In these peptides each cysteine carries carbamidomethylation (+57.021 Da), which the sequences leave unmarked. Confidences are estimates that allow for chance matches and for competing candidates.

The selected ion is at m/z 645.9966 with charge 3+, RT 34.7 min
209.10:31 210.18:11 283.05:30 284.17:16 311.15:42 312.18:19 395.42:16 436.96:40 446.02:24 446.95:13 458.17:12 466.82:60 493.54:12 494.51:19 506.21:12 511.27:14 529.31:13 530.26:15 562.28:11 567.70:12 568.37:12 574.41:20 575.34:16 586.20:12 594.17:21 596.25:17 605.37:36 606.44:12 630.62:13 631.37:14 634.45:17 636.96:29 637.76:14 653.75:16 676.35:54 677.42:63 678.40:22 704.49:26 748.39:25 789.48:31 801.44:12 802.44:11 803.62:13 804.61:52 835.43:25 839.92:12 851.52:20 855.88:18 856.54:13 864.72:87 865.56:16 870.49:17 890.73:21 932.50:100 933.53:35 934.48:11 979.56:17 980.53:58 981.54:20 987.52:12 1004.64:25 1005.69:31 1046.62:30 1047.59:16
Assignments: y4 562.28, y5 +N[+0.9840] 677.42, y6 +A 748.39, y7 +S 835.43, y8 +P 932.50, y8++ 466.82, y9 +N 1046.62, y10++ +T 574.41, y16++ 864.72, b2 +HA 209.10, b6 605.37, b7 +A 676.35, b8 +L 789.48, b8++ 395.42, b9++ +T 446.02, b10 +N 1004.64, b13++ +PSA 630.62, b9-H2O++ 436.96, b6 M+1 606.44, y5 M+1 678.40, y8 M+1 933.53, y9 M+1 1047.59
Sequence: HAPSLVALTNPSAN[+0.9840]SYHR (confidence 98%)
PTMs: deamidation on N14
Calculated monoisotopic mass: 1934.9599 Da
Explained intensity: 50%
Protein match: Glutamine synthetase (H641_07422, U1F9V5)
Location: 308-325
Species: Cutibacterium granulosum
Order taken from the database: H1-A2, P3-V6, S15-R18

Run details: Organism(s): Cutibacterium granulosum DSM 20700. The peptides result from digestion with trypsin. MS instrument: Orbitrap Fusion Lumos | fragmentation: CID. MS2 resolution: low (0.5 m/z tolerance).